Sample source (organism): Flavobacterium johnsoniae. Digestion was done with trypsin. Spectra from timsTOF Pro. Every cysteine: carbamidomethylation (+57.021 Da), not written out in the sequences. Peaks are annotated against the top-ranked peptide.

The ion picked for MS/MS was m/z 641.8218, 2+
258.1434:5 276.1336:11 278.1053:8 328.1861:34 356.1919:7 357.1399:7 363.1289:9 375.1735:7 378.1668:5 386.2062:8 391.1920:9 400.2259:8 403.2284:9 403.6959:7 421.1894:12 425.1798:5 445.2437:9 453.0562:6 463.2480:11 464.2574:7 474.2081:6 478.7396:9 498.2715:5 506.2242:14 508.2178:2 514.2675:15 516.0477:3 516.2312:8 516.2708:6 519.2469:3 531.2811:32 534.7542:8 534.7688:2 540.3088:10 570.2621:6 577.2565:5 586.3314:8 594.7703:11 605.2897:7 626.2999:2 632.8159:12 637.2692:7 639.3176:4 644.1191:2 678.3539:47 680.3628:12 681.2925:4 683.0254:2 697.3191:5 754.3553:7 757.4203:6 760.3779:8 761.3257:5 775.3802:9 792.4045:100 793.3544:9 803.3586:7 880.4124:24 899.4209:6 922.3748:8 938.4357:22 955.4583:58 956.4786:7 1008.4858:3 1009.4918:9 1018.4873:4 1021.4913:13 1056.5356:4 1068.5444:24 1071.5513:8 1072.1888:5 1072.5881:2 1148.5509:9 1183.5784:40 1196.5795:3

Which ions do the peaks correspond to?
mz,ion
403.23,y3 +QQK
531.28,y4 +Q
678.35,y5 +F
792.40,y6 +N
955.46,y7 +Y
1068.54,y8 +L
534.77,y8 2+
1183.58,y9 +D
328.19,b3 +VDL
605.29,b5 +YN
880.41,b7 +FQ
1008.49,b8 +Q
258.14,y2-NH3
386.21,y3-NH3
514.27,y4-NH3
775.38,y6-NH3
938.44,y7-NH3
632.82,parent-H2O 2+
276.13,int(FQ)
425.18,int(YNF)
506.22,int(DLYN)

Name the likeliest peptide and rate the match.
VDLYNFQQQK
Assignment confidence: secure, 99%

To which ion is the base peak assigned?
The peak at m/z 792.4045 is y6: the last 6 residues (NFQQQK), charge 1+.

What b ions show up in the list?
b3, b5, b7 and b8.

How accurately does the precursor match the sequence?
Calc. m/z 641.8250, error -4.9 ppm.

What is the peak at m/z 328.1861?
At m/z 328.1861 the ion is b3, which denotes the first 3 residues (VDL), charge 1+.